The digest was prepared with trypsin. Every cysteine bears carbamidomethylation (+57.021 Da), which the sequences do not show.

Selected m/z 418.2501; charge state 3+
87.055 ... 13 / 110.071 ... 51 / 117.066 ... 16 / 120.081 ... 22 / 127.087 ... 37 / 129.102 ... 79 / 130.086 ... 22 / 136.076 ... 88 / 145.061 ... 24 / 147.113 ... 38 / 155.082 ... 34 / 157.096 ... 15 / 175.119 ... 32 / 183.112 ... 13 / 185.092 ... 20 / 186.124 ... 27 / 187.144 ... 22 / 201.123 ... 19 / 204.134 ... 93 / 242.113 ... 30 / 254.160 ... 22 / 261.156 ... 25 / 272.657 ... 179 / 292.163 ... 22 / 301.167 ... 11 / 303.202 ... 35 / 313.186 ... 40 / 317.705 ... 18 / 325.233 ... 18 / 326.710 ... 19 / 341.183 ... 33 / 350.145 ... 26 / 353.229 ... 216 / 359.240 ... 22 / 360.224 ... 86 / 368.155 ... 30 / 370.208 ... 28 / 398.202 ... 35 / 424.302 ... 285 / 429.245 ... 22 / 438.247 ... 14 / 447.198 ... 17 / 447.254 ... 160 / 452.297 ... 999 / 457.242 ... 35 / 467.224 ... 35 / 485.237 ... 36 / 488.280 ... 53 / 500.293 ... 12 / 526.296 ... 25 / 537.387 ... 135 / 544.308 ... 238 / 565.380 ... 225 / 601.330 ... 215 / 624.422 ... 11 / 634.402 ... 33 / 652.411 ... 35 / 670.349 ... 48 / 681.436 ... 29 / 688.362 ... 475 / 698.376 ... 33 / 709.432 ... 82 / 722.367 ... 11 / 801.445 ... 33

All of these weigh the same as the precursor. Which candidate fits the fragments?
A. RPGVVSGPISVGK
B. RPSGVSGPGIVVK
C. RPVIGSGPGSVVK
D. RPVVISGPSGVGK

Answer: D

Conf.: 0.99
Fragment assignments:
- 147.11: y1
- 204.13: y2
- 303.20: y3
- 360.22: y4
- 447.25: y5
- 544.31: y6
- 272.66: y6++
- 601.33: y7
- 301.17: y7++
- 688.36: y8
- 801.45: y9
- 500.29: y11++
- 254.16: b2
- 353.23: b3
- 452.30: b4
- 565.38: b5
- 652.41: b6
- 326.71: b6++
- 709.43: b7
- 129.10: y1-H2O
- 130.09: y1-NH3
- 186.12: y2-H2O
- 429.25: y5-H2O
- 526.30: y6-H2O
- 292.16: y7-H2O++
- 670.35: y8-H2O
- 634.40: b6-H2O
- 317.71: b6-H2O++
- 325.23: a3
- 424.30: a4
- 537.39: a5
- 624.42: a6
- 681.44: a7
- 117.07: internal SG-CO
- 127.09: internal GP-CO
- 145.06: internal SG
- 155.08: internal GP
- 157.10: internal GV
- 183.11: internal IS-H2O
- 185.09: internal PS
- 201.12: internal IS
- 242.11: internal SGP
- 341.18: internal PSGV
- 398.20: internal PSGVG